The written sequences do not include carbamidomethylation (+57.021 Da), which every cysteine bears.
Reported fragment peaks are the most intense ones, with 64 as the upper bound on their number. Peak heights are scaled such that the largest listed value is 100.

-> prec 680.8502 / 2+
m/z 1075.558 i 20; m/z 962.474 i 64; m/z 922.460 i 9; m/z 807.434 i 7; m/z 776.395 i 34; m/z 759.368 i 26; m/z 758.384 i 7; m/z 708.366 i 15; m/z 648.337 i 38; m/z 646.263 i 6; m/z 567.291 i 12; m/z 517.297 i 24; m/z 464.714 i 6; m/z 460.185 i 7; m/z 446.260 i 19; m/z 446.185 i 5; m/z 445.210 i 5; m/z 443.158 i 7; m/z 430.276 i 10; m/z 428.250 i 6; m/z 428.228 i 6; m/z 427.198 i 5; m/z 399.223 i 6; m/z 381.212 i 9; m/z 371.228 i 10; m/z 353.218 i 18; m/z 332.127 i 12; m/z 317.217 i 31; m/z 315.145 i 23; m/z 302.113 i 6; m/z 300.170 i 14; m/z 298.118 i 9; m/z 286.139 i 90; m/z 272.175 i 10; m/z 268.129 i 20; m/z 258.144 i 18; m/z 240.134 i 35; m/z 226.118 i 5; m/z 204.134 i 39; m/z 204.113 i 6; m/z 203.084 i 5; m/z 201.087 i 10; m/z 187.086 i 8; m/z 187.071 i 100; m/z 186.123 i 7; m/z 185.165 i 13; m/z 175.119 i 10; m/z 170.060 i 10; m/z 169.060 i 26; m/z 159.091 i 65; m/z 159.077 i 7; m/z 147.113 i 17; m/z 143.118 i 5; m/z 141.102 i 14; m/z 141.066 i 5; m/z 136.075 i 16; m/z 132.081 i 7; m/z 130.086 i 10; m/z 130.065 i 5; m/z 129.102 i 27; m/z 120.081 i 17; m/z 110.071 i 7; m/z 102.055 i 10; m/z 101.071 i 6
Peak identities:
147.11,y1 +K
204.13,y2 +G
317.22,y3 +L
446.26,y4 +E
517.30,y5 +A
648.34,y6 +M
776.40,y7 +Q
962.47,y8 +W
1075.56,y9 +I
187.07,b2 +EG
286.14,b3 +V
399.22,b4 +I
129.10,y1-H2O
130.09,y1-NH3
186.12,y2-H2O
428.25,y4-H2O
758.38,y7-H2O
759.37,y7-NH3
169.06,b2-H2O
268.13,b3-H2O
381.21,b4-H2O
567.29,b5-H2O
102.06,a1
159.08,a2
258.14,a3
371.23,a4
201.09,AE internal
203.08,MA internal
272.18,IW-CO internal
300.17,IW internal
315.15,WQ internal
332.13,MAE internal
428.23,IWQ internal
445.21,MAEL internal
446.19,WQM internal
460.19,QMAE internal
101.07,Q immonium
159.09,W immonium
Possible sequences:
1. EGVIWQMAELGK | 99%
Modifications: none | Chemical formula: C61H97N15O18S | Error: +0.1 ppm | Protein: M18 family aminopeptidase (lap, B5Y7J5) | Residues: 393-404 | Protein's organism: Coprothermobacter proteolyticus | Observed mass: 1359.686 Da

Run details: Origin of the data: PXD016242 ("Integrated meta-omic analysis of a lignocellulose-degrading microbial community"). Sample conditions: organism: SEM1b microbial consortium (Ruminiclostridium thermocellum, Coprothermobacter proteolyticus, Methanothermobacter thermautotrophicus and others); material: cells from culture; medium: spruce cellulose medium; time: 18 h. Proteolysis was carried out with trypsin. Instrument and fragmentation method: Q Exactive, HCD.